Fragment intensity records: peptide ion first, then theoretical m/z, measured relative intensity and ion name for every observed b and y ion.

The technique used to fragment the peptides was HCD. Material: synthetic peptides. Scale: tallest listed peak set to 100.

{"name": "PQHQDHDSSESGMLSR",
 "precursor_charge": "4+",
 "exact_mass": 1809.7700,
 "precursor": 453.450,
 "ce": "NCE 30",
 "mz": [175.119, 188.121, 226.119, 253.641, 262.151, 363.178, 375.235, 387.823, 429.678, 473.194, 477.221, 506.276, 516.710, 563.297, 581.231, 624.747, 650.329, 653.258],
 "intensity": [22, 8, 13, 8, 44, 5, 100, 3, 12, 14, 12, 27, 14, 21, 17, 6, 11, 27],
 "label": ["y(1)", "y(3)(2+)", "b(2)", "y(4)(2+)", "y(2)", "b(3)", "y(3)", "b(10)(3+)", "b(7)(2+)", "b(8)(2+)", "y(9)(2+)", "y(4)", "b(9)(2+)", "y(5)", "b(10)(2+)", "b(11)(2+)", "y(6)", "b(12)(2+)"]}

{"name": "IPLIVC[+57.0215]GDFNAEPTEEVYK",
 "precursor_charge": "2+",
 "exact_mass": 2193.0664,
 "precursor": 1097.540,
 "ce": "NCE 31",
 "mz": [147.113, 211.144, 310.176, 324.228, 437.312, 536.381, 865.430, 994.473, 1040.998, 1065.510, 1179.553, 1326.621, 1329.651, 1498.670, 1658.700],
 "intensity": [8, 58, 27, 100, 29, 12, 87, 13, 8, 49, 12, 14, 11, 13, 25],
 "label": ["y(1)", "b(2)", "y(2)", "b(3)", "b(4)", "b(5)", "y(7)", "y(8)", "y(18)(2+)", "y(9)", "y(10)", "y(11)", "b(12)", "y(13)", "y(14)"]}

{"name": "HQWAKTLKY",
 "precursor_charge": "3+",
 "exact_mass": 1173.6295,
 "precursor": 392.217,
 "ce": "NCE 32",
 "mz": [182.081, 266.125, 310.176, 376.696, 423.260, 452.204, 523.241, 524.308, 651.336, 652.403, 752.384],
 "intensity": [76, 100, 57, 15, 12, 52, 43, 13, 18, 9, 6],
 "label": ["y(1)", "b(2)", "y(2)", "b(6)(2+)", "y(3)", "b(3)", "b(4)", "y(4)", "b(5)", "y(5)", "b(6)"]}

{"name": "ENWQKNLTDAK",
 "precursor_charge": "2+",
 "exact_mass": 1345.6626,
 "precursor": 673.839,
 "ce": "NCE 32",
 "mz": [147.113, 218.150, 244.093, 333.177, 430.172, 434.225, 459.256, 547.309, 552.296, 558.231, 565.267, 609.317, 661.352, 686.326, 789.446, 800.369, 913.453, 917.505, 1014.500, 1103.584, 1129.527, 1200.564],
 "intensity": [41, 100, 37, 23, 12, 24, 1, 14, 23, 4, 1, 14, 44, 2, 49, 5, 6, 24, 1, 12, 10, 2],
 "label": ["y(1)", "y(2)", "b(2)", "y(3)", "b(3)", "y(4)", "y(8)(2+)", "y(5)", "y(9)(2+)", "b(4)", "b(9)(2+)", "y(10)(2+)", "y(6)", "b(5)", "y(7)", "b(6)", "b(7)", "y(8)", "b(8)", "y(9)", "b(9)", "b(10)"]}

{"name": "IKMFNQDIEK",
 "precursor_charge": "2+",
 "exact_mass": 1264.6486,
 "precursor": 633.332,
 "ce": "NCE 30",
 "mz": [147.113, 242.186, 276.155, 373.227, 389.239, 504.266, 576.790, 632.325, 746.368, 877.424, 893.436, 990.508, 1024.477, 1119.550, 1152.572],
 "intensity": [10, 18, 6, 10, 7, 5, 50, 4, 12, 7, 34, 4, 100, 4, 5],
 "label": ["y(1)", "b(2)", "y(2)", "b(3)", "y(3)", "y(4)", "y(9)(2+)", "y(5)", "y(6)", "b(7)", "y(7)", "b(8)", "y(8)", "b(9)", "y(9)"]}

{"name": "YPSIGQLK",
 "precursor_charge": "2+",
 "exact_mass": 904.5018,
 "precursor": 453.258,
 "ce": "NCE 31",
 "mz": [147.113, 260.197, 261.123, 348.155, 371.727, 388.255, 445.277, 558.361, 645.393, 742.446],
 "intensity": [8, 8, 12, 2, 100, 2, 30, 26, 87, 40],
 "label": ["y(1)", "y(2)", "b(2)", "b(3)", "y(7)(2+)", "y(3)", "y(4)", "y(5)", "y(6)", "y(7)"]}

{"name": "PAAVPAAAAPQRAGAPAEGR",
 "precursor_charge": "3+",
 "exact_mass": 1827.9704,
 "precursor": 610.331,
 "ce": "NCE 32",
 "mz": [169.097, 175.119, 181.095, 232.140, 240.134, 339.203, 361.183, 529.273, 555.294, 590.813, 600.310, 626.331, 657.331, 661.850, 697.368, 728.369, 745.895, 795.429, 830.948, 866.466],
 "intensity": [12, 2, 1, 4, 34, 10, 1, 1, 2, 1, 1, 2, 1, 3, 3, 1, 100, 4, 8, 5],
 "label": ["b(2)", "y(1)", "y(3)(2+)", "y(2)", "b(3)", "b(4)", "y(3)", "y(5)", "y(11)(2+)", "y(12)(2+)", "y(6)", "y(13)(2+)", "y(7)", "y(14)(2+)", "y(15)(2+)", "y(8)", "y(16)(2+)", "y(17)(2+)", "y(18)(2+)", "y(19)(2+)"]}

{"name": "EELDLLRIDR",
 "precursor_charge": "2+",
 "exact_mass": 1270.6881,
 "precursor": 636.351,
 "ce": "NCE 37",
 "mz": [175.119, 259.092, 290.146, 336.711, 372.177, 393.253, 403.230, 450.767, 487.203, 507.309, 559.331, 571.830, 600.288, 672.415, 713.372, 785.499, 869.473, 900.526, 982.557, 1013.610, 1097.584],
 "intensity": [79, 29, 7, 4, 2, 100, 13, 7, 6, 33, 1, 19, 3, 1, 1, 1, 6, 1, 1, 1, 26],
 "label": ["y(1)", "b(2)", "y(2)", "y(5)(2+)", "b(3)", "y(6)(2+)", "y(3)", "y(7)(2+)", "b(4)", "y(8)(2+)", "y(4)", "y(9)(2+)", "b(5)", "y(5)", "b(6)", "y(6)", "b(7)", "y(7)", "b(8)", "y(8)", "b(9)"]}

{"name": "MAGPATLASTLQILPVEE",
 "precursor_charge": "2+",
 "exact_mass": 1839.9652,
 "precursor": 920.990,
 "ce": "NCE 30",
 "mz": [148.060, 277.103, 376.171, 428.196, 473.224, 529.244, 586.308, 642.328, 699.392, 713.365, 800.397, 827.451, 901.445, 1014.529, 1142.587, 1255.672, 1368.755],
 "intensity": [1, 16, 5, 1, 100, 2, 19, 4, 1, 5, 2, 1, 3, 4, 14, 10, 6],
 "label": ["y(1)", "y(2)", "y(3)", "b(5)", "y(4)", "b(6)", "y(5)", "b(7)", "y(6)", "b(8)", "b(9)", "y(7)", "b(10)", "b(11)", "b(12)", "b(13)", "b(14)"]}

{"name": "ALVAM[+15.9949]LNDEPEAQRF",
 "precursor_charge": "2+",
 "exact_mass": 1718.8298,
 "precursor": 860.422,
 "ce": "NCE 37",
 "mz": [166.086, 185.128, 284.197, 322.187, 355.234, 450.246, 502.269, 521.283, 650.326, 747.378, 876.421, 991.448, 1105.491, 1218.575, 1365.610, 1436.647],
 "intensity": [2, 61, 37, 8, 15, 9, 6, 28, 4, 100, 50, 23, 37, 35, 2, 3],
 "label": ["y(1)", "b(2)", "b(3)", "y(2)", "b(4)", "y(3)", "b(5)", "y(4)", "y(5)", "y(6)", "y(7)", "y(8)", "y(9)", "y(10)", "y(11)", "y(12)"]}

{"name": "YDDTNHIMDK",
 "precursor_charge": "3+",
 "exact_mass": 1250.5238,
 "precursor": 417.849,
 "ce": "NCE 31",
 "mz": [147.113, 262.140, 279.098, 322.165, 379.187, 393.180, 429.711, 487.224, 506.264, 544.737, 643.323, 757.366],
 "intensity": [100, 52, 6, 5, 5, 43, 31, 32, 32, 47, 23, 19],
 "label": ["y(1)", "y(2)", "b(2)", "y(5)(2+)", "y(6)(2+)", "y(3)", "y(7)(2+)", "y(8)(2+)", "y(4)", "y(9)(2+)", "y(5)", "y(6)"]}

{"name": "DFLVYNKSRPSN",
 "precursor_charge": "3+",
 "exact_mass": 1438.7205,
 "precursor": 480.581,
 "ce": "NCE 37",
 "mz": [133.061, 220.093, 263.103, 317.146, 344.690, 376.187, 401.712, 473.247, 483.244, 484.248, 532.778, 560.279, 589.320, 688.374, 802.417, 965.480, 967.488],
 "intensity": [26, 6, 57, 24, 15, 12, 38, 20, 71, 4, 45, 100, 16, 61, 65, 61, 4],
 "label": ["y(1)", "y(2)", "b(2)", "y(3)", "y(6)(2+)", "b(3)", "y(7)(2+)", "y(4)", "y(8)(2+)", "b(8)(2+)", "y(9)(2+)", "y(5)", "y(10)(2+)", "y(6)", "y(7)", "y(8)", "b(8)"]}

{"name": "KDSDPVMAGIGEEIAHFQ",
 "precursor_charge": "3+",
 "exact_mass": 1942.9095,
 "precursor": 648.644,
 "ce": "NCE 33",
 "mz": [147.076, 244.129, 272.124, 294.145, 308.166, 321.658, 331.161, 372.687, 387.179, 422.697, 431.204, 437.209, 446.188, 451.208, 465.719, 502.241, 507.750, 522.261, 536.261, 543.241, 586.291, 600.782, 615.325, 642.309, 665.303, 744.367, 757.364, 773.350, 825.893, 844.387, 873.410, 901.408, 930.432, 1014.492, 1043.516, 1071.514, 1100.537, 1171.574, 1200.557, 1302.615, 1329.599],
 "intensity": [31, 5, 2, 26, 3, 5, 2, 1, 15, 23, 68, 2, 30, 22, 1, 52, 4, 5, 4, 11, 1, 1, 33, 76, 3, 32, 4, 42, 1, 15, 19, 100, 87, 11, 5, 6, 12, 5, 2, 2, 3],
 "label": ["y(1)", "b(2)", "b(5)(2+)", "y(2)", "y(5)(2+)", "b(6)(2+)", "b(3)", "y(6)(2+)", "b(7)(2+)", "b(8)(2+)", "y(3)", "y(7)(2+)", "b(4)", "b(9)(2+)", "y(8)(2+)", "y(4)", "b(10)(2+)", "y(9)(2+)", "b(11)(2+)", "b(5)", "y(11)(2+)", "b(12)(2+)", "y(5)", "b(6)", "b(13)(2+)", "y(6)", "b(15)(2+)", "b(7)", "b(16)(2+)", "b(8)", "y(7)", "b(9)", "y(8)", "b(10)", "y(9)", "b(11)", "y(10)", "y(11)", "b(12)", "y(12)", "b(13)"]}